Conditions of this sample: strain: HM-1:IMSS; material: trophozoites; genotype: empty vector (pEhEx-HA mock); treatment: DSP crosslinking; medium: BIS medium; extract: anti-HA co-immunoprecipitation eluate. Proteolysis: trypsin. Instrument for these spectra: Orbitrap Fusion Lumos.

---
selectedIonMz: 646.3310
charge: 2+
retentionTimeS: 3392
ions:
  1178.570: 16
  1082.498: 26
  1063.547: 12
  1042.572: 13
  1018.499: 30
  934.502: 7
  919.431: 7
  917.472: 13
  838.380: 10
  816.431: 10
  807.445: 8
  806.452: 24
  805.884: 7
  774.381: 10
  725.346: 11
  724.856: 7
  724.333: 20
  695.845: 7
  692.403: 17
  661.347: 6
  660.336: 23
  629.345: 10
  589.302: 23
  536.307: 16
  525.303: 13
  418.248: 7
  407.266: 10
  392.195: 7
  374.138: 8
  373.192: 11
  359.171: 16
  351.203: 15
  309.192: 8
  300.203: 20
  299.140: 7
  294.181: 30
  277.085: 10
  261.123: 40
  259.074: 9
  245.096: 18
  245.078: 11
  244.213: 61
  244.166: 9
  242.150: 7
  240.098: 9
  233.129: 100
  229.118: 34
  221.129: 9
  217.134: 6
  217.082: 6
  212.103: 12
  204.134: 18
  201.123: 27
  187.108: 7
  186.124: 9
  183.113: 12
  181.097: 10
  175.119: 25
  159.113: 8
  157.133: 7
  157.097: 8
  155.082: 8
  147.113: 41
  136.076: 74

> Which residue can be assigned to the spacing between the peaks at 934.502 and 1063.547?
Spacing 129.045 -> glutamate (E), residue mass 129.043.

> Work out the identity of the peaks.
147.11 y(1) +K
294.18 y(2) +F
407.27 y(3) +I
536.31 y(4) +E
692.40 y(6) +GV
934.50 y(8) +QN
1063.55 y(9) +E
1178.57 y(10) +D
229.12 b(2) +LD
917.47 y(8)-NH3
201.12 a(2)

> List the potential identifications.
- LDEQNGVEIFK, secure